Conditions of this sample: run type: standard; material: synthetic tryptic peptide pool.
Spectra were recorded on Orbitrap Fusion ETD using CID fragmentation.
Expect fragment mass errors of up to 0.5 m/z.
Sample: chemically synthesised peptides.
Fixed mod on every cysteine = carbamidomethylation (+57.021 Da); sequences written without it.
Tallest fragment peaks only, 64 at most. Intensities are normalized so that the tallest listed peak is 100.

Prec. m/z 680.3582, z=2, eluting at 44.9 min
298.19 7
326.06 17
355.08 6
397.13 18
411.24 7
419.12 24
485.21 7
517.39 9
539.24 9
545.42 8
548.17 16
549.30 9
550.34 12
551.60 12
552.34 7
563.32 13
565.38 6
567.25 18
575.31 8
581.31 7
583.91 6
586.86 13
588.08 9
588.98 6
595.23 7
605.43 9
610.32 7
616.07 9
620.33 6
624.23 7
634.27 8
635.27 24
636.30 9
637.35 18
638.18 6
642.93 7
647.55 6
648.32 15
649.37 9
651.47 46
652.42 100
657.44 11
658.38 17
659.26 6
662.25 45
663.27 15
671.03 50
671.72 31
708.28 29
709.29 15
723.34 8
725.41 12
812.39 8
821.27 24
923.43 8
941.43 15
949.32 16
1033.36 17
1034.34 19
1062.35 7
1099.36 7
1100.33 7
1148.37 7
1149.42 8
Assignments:
* 298.19 = b3
* 411.24 = b4
* 419.12 = y3
* 539.24 = b5
* 548.17 = y4
* 635.27 = y5
* 636.30 = y5 13C
* 671.03 = p-H2O++
* 708.28 = b6-NH3
* 709.29 = b6-NH3 13C
* 725.41 = b6
* 812.39 = b7
* 821.27 = y6
* 923.43 = b8-H2O
* 941.43 = b8
* 949.32 = y7
* 1062.35 = y8
Potential peptides:
1) ALLLQWSEPM[Oxidation]R (confident)
Mods: oxidation on M10; Chemical formula: C61H98N16O17S; Calculated monoisotopic mass: 1358.7017 Da; Precursor error: +0.1 ppm; Bond coverage: 6 of 10